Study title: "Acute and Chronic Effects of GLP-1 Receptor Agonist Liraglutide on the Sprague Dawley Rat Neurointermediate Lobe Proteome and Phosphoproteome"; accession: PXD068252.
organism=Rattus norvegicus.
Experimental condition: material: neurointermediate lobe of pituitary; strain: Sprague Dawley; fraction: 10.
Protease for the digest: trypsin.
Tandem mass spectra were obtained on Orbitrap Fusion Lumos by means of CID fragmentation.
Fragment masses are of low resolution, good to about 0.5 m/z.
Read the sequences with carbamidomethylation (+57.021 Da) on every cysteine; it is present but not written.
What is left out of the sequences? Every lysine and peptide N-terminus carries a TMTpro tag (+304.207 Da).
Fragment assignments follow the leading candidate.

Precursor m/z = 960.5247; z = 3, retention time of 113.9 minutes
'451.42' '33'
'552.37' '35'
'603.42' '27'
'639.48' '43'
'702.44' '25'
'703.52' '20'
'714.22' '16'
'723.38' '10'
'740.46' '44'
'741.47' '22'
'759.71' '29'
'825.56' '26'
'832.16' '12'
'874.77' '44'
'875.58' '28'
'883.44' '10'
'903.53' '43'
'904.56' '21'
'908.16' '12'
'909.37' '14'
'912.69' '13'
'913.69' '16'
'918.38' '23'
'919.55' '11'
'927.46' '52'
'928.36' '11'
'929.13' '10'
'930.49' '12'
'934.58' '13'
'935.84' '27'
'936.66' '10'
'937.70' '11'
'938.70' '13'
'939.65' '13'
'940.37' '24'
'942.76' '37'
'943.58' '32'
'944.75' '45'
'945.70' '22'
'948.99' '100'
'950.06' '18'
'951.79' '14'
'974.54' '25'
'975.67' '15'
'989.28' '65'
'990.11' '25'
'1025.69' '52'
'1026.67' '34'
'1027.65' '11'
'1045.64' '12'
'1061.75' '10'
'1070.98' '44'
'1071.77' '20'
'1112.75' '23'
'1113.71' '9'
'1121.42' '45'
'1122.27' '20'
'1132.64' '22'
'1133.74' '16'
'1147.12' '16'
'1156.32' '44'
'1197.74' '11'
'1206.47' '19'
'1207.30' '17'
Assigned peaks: 451.42 -> y1; 552.37 -> y2; 639.48 -> y3; 702.44 -> b4; 740.46 -> y4; 741.47 -> y4 M+1; 759.71 -> b12(2+); 874.77 -> b14(2+); 903.53 -> y5; 904.56 -> y5 M+1; 912.69 -> b6; 944.75 -> b16-H2O(2+); 974.54 -> y6; 975.67 -> y6 M+1; 989.28 -> b17(2+); 1025.69 -> b7; 1026.67 -> b7 M+1; 1045.64 -> y7; 1061.75 -> b18-H2O(2+); 1070.98 -> b18(2+); 1112.75 -> b8; 1113.71 -> b8 M+1; 1121.42 -> b19(2+); 1132.64 -> y8; 1133.74 -> y8 M+1
Proposed sequence: VANLPLISSTCGMVSAAYTSTK
ID confidence: high
Also possible: -
Modifications: only the fixed ones
Formula: C113[13C]14H213N27[15N]4O39S2
Monoisotopic mass: 2878.5429 Da
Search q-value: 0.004
Neutral mass: 2878.552 Da